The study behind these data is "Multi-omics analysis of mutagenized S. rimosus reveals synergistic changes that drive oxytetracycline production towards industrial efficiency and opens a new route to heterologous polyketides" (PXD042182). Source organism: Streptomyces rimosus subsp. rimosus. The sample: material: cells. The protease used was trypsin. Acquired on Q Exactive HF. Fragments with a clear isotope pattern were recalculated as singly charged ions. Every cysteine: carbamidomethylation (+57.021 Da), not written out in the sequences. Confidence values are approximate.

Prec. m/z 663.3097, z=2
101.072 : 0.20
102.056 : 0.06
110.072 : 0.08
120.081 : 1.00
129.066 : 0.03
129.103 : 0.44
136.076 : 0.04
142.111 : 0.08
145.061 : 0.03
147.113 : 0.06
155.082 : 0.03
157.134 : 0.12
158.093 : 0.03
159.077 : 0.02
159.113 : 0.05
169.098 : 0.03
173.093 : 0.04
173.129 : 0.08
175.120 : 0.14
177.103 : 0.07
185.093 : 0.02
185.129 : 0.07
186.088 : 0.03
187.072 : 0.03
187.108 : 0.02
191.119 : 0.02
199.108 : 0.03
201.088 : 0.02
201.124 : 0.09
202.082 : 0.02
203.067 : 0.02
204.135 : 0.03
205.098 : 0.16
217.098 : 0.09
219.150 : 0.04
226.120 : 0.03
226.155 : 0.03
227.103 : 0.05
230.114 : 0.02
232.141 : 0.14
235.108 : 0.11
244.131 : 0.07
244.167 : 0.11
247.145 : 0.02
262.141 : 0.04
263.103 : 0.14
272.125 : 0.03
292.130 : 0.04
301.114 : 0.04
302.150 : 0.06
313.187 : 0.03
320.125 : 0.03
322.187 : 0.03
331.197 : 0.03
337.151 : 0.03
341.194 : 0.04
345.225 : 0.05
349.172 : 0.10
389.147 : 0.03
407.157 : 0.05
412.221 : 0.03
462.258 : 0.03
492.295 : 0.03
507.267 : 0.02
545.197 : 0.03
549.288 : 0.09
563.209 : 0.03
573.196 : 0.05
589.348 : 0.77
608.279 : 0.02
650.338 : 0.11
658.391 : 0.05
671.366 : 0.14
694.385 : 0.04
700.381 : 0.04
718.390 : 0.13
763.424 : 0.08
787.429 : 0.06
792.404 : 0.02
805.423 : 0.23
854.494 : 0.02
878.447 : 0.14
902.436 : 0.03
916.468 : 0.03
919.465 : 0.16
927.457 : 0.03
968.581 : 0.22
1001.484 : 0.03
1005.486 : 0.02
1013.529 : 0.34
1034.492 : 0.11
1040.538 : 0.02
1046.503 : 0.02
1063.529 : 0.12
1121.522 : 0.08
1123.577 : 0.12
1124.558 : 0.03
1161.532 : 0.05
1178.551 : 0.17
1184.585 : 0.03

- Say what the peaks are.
  102.056 -> imm(E) | 120.081 -> imm(F) | 145.061 -> internal GS | 158.093 -> y1-17 | 175.120 -> y1 | 177.103 -> a2 | 199.108 -> internal EP-28 | 202.082 -> internal NS | 203.067 -> internal SD | 205.098 -> b2 | 227.103 -> internal EP | 232.141 -> y2 | 292.130 -> b3 | 345.225 -> y3 | 389.147 -> b4-18 | 407.157 -> b4 | 492.295 -> y4 | 589.348 -> y5 | 700.381 -> y6-18 | 718.390 -> y6 | 805.423 -> y7 | 902.436 -> y8-17 | 919.465 -> y8 | 1034.492 -> y9 | 1121.522 -> y10 | 1178.551 -> y11

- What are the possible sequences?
  FGSDNSEPFLGR
ID confidence: near certain

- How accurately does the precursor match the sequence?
  Against the calculated m/z of 663.3097, the error is +0.1 ppm.

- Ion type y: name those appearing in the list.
  y1, y2, y3, y4, y5, y6, y7, y8, y9, y10 and y11.

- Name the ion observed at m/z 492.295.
  m/z 492.295 is y4: the last 4 residues (FLGR), charge 1+.

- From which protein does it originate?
  ATP-dependent zinc metalloprotease FtsH (ftsH1, A0ABY3Z1S7), residues 535 to 546.